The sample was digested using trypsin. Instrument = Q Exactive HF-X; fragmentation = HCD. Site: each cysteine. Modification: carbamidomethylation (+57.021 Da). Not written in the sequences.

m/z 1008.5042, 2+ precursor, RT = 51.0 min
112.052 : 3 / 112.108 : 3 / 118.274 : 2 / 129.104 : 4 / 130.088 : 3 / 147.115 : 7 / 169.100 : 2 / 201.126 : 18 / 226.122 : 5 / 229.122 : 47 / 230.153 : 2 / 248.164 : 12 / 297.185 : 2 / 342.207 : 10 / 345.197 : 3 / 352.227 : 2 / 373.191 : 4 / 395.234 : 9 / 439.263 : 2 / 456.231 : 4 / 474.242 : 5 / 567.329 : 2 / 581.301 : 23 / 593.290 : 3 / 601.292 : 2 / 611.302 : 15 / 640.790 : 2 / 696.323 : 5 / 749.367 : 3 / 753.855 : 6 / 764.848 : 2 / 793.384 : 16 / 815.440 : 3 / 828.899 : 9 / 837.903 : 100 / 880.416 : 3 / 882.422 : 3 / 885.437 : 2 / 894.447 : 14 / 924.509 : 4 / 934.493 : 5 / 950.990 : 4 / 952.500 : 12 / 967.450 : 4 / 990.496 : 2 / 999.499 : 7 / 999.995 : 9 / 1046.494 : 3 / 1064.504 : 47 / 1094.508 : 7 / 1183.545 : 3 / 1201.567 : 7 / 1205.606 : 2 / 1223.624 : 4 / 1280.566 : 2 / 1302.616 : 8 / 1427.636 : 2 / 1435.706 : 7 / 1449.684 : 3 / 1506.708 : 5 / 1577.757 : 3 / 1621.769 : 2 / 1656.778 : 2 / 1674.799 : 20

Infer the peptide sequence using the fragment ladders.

A precursor at m/z 1008.5042 with charge 2+ means a neutral mass of 2014.994 Da.

y series from the C-terminal end, starting value H2O + H+ (19.018):
y1 147.115: +128.097 = K
y2 248.164: +101.049 = T
y3 395.234: +147.070 = F
y? 581.301: +186.067 = possibly W, or A + D, or E + G (order not shown)
y? 696.323: +115.022 = possibly D
y? 793.384: +97.061 = P
y? 880.416: +87.032 = S
y? 967.450: +87.034 = S
y? 1064.504: +97.054 = P
y? 1201.567: +137.063 = H
y? 1302.616: +101.049 = T
y? 1449.684: +147.068 = F
y? 1506.708: +57.024 = G
y? 1577.757: +71.049 = A
y? 1674.799: +97.042 = P
The last y ion falls 341.20 short of MH+, which corresponds to a gap, left open

Start at 1.007 (a proton) and follow the b series from the N-terminus:
b2 229.122: +228.115 = possibly D + L/I, or E + V (order not shown)
b3 342.207: +113.085 = L/I
b4 439.263: +97.056 = P
b? 815.440: +376.177 = a gap, left open
b? 952.500: +137.060 = H
b? 1223.624: +271.124 = possibly D + R (order not shown)
b? 1435.706: +212.082 = possibly D + P (order not shown)
b? 1621.769: +186.063 = possibly W, or A + D, or E + G (order not shown)
Last b ion to whole peptide (MH+, less water): 376.22 = a gap, left open

Partial sequence: <gap 228.115>LPAGFTHPSSP<gap 115.022><gap 186.063>FTK. L stands for leucine or isoleucine, which have the same mass.

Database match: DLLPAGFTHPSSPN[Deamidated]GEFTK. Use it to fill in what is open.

228.115: DL, 228.111 by calculation
115.022: N[Deamidated], 115.027 by calculation
186.063: GE, 186.064 by calculation
The peptide's calculated mass is 2014.964 Da.

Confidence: very strong
Annotation:
  147.115 y1+
  248.164 y2+
  395.234 y3+
  581.301 y5+
  696.323 y6+
  793.384 y7+
  880.416 y8+
  967.450 y9+
  1064.504 y10+
  1201.567 y11+
  601.292 y11++
  1302.616 y12+
  1449.684 y13+
  1506.708 y14+
  753.855 y14++
  1577.757 y15+
  1674.799 y16+
  837.903 y16++
  894.447 y17++
  950.990 y18++
  229.122 b2+
  342.207 b3+
  439.263 b4+
  815.440 b8+
  952.500 b9+
  1223.624 b12+
  1435.706 b14+
  1621.769 b16+
  129.104 y1-H2O+
  130.088 y1-NH3+
  230.153 y2-H2O+
  1046.494 y10-H2O+
  1183.545 y11-H2O+
  1656.778 y16-H2O+
  828.899 y16-H2O++
  885.437 y17-H2O++
  934.493 b9-H2O+
  1205.606 b12-H2O+
  201.126 a2+
  924.509 a9+
  999.499 precursor-H2O++
  999.995 precursor-NH3++
  169.100 int(PA)
  226.122 int(PAG)
  373.191 int(PAGF)
  474.242 int(PAGFT)
  611.302 int(PAGFTH)